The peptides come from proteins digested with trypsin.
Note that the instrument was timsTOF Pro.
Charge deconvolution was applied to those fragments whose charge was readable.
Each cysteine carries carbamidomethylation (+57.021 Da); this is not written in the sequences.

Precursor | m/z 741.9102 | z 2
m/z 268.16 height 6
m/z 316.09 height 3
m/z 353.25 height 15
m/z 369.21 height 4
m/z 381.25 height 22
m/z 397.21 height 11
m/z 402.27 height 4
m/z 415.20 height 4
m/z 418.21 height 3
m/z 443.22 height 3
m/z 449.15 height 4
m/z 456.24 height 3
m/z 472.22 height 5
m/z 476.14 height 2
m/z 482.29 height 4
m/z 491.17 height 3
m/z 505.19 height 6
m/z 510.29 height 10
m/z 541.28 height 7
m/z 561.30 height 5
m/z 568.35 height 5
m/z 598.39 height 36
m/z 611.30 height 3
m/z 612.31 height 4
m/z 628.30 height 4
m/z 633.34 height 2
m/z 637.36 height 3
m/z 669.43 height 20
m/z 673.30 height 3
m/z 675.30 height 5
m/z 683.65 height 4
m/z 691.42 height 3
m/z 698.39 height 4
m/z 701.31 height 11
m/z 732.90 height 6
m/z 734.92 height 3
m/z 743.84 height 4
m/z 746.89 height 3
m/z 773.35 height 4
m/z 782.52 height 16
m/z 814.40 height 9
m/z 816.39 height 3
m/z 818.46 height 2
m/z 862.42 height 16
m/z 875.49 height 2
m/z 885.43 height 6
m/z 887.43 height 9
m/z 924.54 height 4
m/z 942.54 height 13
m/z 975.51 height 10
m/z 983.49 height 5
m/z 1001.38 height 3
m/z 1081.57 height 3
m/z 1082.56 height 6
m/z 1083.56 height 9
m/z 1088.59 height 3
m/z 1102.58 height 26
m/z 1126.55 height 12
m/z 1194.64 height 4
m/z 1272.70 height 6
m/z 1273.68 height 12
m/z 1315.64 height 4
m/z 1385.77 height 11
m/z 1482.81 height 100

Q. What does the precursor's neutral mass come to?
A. The expression (m/z − 1.00728) × 2 evaluates to 1481.806 Da.

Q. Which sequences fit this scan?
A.
* PIGLCCIAPVLAAK | 0.99

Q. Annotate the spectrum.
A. 402.27 (y4), 598.39 (y6), 669.43 (y7), 782.52 (y8), 942.54 (y9), 1102.58 (y10), 1385.77 (y13), 268.16 (b3), 381.25 (b4), 541.28 (b5), 701.31 (b6), 814.40 (b7), 885.43 (b8), 1194.64 (b11), 353.25 (a4), 732.90 (precursor-H2O²⁺), 1482.81 (precursor), 491.17 (internal GLCC), 505.19 (internal CCIA)

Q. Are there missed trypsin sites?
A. Count: 0.

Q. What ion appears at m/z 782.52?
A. m/z 782.52 is due to y8, that is, the last 8 residues (IAPVLAAK), charge 1+.

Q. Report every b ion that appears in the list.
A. b3, b4, b5, b6, b7, b8 and b11.

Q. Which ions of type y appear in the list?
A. y4, y6, y7, y8, y9, y10 and y13.